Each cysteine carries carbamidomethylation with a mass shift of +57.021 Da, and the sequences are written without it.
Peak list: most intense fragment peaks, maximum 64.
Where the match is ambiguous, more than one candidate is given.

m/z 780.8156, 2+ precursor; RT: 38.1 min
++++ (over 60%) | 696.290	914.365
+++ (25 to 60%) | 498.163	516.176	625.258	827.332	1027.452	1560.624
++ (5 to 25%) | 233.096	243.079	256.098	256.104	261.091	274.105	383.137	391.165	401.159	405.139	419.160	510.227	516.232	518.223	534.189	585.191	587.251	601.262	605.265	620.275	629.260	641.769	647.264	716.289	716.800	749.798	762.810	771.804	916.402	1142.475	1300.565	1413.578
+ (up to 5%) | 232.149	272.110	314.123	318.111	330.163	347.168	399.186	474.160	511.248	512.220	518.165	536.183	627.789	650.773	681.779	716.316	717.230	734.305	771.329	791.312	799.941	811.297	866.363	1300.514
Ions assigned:
| m/z | ion |
|---|---|
| 914.365 | y8 |
| 696.290 | y6 |
| 625.258 | y5 |
| 827.332 | y7 |
| 516.176 | b5-H2O |
| 1560.624 | precursor |
| 1027.452 | y9 |
| 1142.475 | y10 |
| 716.289 | y13^2 |
| 233.096 | a2 |
| 510.227 | y4 |
| 1413.578 | y13-H2O |
| 629.260 | b6-H2O |
| 647.264 | b6 |
| 274.105 | int GTD |
| 261.091 | b2 |
| 534.189 | b5 |
| 641.769 | y12-H2O^2 |
| 243.079 | b2-H2O |
| 771.804 | precursor-H2O^2 |
| 391.165 | a4 |
| 419.160 | b4 |
| 1300.565 | y12 |
| 347.168 | y3 |
| 734.305 | b7 |
| 318.111 | b3 |
| 330.163 | int TDL |
| 650.773 | y12^2 |
First choice: EMGTDLSMADYDGR
Match confidence: very strong, 99%
Modifications: none; Elemental formula: C62H97N17O26S2; Theoretical neutral mass: 1559.6232 Da; Error: -4.2 ppm; Explained intensity: 69%; Bonds covered: 11 of 13; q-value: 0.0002; Order not fixed by the main ion series: D12-R14

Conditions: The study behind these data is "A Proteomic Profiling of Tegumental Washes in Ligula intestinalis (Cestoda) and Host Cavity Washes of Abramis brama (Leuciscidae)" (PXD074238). Experimental condition: extract: PBS wash with protease inhibitors. Enzymatic digestion was performed using trypsin. For these measurements the instrument was timsTOF Pro.